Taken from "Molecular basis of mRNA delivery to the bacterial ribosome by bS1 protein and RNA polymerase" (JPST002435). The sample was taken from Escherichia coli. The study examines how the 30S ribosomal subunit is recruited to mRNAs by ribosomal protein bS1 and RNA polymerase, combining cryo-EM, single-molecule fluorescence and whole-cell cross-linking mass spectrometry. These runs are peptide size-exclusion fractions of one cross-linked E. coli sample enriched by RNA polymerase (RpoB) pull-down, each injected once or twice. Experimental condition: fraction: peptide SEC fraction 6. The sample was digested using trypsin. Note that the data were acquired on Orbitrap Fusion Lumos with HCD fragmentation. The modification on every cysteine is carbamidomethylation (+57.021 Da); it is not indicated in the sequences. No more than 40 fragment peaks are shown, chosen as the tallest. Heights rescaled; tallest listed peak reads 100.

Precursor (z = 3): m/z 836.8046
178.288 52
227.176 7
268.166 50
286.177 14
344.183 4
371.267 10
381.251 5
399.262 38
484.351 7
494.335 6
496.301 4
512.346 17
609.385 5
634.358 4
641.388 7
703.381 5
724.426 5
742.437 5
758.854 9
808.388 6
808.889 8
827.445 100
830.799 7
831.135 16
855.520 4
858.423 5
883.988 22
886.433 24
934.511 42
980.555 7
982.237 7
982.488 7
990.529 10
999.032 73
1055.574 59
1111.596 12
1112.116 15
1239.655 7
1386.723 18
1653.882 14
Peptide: ATLLIETLPAVFQMDE[+14.0157]ILHALR - 0.60; else ATLLIETLPAVFQMD[+14.0157]EILHALR - 0.25
The site of the modification is ambiguous.
Neutral mass: 2507.392 Da
Explained peaks for the leading candidate: 496.301 is y4 | 609.385 is y5 | 980.555 is y8 | 1111.596 is y9 | 1239.655 is y10 | 1386.723 is y11 | 1653.882 is y14 | 827.445 is y14(2+) | 883.988 is y15(2+) | 934.511 is y16(2+) | 999.032 is y17(2+) | 1055.574 is y18(2+) | 1112.116 is y19(2+) | 286.177 is b3 | 399.262 is b4 | 512.346 is b5 | 641.388 is b6 | 742.437 is b7 | 855.520 is b8 | 990.529 is y17-17(2+) | 268.166 is b3-18 | 381.251 is b4-18 | 494.335 is b5-18 | 724.426 is b7-18 | 371.267 is a4 | 484.351 is a5 | 830.799 is precursor-18(3+) | 831.135 is precursor-17(3+) | 227.176 is int(LL) | 344.183 is int(IET)